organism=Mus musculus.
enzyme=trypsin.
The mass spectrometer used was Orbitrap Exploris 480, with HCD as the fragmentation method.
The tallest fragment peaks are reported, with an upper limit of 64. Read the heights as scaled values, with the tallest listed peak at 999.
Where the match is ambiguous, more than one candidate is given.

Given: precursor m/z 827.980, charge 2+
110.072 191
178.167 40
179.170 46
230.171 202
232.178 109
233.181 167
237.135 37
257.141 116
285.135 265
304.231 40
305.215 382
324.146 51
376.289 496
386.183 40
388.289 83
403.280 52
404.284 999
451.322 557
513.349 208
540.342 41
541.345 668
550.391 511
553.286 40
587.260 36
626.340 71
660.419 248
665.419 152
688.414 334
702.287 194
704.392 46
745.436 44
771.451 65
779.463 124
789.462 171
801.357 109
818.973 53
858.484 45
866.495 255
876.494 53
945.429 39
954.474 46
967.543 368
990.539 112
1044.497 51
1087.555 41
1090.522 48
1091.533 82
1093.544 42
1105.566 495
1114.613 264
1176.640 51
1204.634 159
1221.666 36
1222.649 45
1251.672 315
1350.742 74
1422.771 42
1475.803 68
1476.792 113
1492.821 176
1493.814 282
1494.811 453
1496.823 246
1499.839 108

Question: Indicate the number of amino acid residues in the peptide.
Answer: Number of residues: 9.

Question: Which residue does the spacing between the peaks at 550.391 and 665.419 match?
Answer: A difference of 115.028 is observed; it matches aspartate (D), residue mass 115.027.

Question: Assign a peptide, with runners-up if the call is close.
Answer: [TMTpro]-VHFTSNDVK[TMTpro] (confidence 99%)

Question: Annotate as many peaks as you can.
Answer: b1 at 404.284, b2 at 541.345, y1 at 451.322, y2 at 550.391, a1 at 376.289, b7 at 1105.566, cleaved tag at 305.215, y6 at 967.543, b3 at 688.414, y8 at 1251.672, HF internal at 285.135, y7 at 1114.613, y5 at 866.495, a3 at 660.419, a2 at 513.349, imm H at 110.072, b4 at 789.462, b8 at 1204.634, y3 at 665.419, y4 at 779.463, HF-CO internal at 257.141, b6 at 990.539, y8 2+ at 626.340, b4-H2O at 771.451, b5 at 876.494, precursor-H2O 2+ at 818.973, a8 at 1176.640, b5-H2O at 858.484, b7-H2O at 1087.555, b7 2+ at 553.286, HFT internal at 386.183

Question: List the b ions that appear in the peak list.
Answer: b1, b2, b3, b4, b5, b6, b7 and b8.

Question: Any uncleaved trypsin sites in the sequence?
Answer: Missed cleavages: none.

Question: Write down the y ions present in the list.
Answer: y1, y2, y3, y4, y5, y6, y7 and y8.

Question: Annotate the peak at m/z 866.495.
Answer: Identity of m/z 866.495: y5 - the last 5 residues (SNDVK), charge 1+.